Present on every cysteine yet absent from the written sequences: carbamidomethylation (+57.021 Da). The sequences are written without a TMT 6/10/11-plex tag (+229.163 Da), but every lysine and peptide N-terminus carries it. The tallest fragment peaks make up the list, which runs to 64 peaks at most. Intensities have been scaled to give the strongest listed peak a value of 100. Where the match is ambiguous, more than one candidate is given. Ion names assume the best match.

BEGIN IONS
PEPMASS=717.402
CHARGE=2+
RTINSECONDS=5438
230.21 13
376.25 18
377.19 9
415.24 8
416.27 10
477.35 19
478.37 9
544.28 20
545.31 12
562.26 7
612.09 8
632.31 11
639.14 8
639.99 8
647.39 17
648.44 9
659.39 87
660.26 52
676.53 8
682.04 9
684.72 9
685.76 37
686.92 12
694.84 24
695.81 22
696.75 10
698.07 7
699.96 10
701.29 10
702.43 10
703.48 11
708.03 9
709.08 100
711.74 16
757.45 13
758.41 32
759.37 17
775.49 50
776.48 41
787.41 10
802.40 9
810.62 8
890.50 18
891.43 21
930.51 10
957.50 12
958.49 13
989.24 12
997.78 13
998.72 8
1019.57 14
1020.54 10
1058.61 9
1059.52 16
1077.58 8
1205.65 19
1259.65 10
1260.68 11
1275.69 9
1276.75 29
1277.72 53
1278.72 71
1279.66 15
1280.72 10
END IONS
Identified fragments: 376.25 = y1+, 415.24 = y2-H2O+, 416.27 = b2+, 632.31 = b4+ or y4+, 703.48 = y5+, 802.40 = b6+ or y6+, 930.51 = b7+, 1058.61 = b9+
Top candidate: ADSEVAQAGK (prob. 75%) / another sequence or form (prob. 25%)
Measured neutral mass: 1432.789 Da

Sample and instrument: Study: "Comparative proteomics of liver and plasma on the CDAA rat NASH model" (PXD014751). The sample under study is from Rattus norvegicus. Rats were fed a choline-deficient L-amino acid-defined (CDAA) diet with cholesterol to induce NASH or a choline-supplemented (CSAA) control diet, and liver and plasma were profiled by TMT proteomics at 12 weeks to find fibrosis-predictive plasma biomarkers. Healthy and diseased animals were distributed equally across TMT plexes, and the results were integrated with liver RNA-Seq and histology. Cleavage enzyme: trypsin. Note that the data were acquired on Orbitrap Fusion Lumos with CID fragmentation. Fragments were measured at unit resolution, so match them within 0.5 m/z.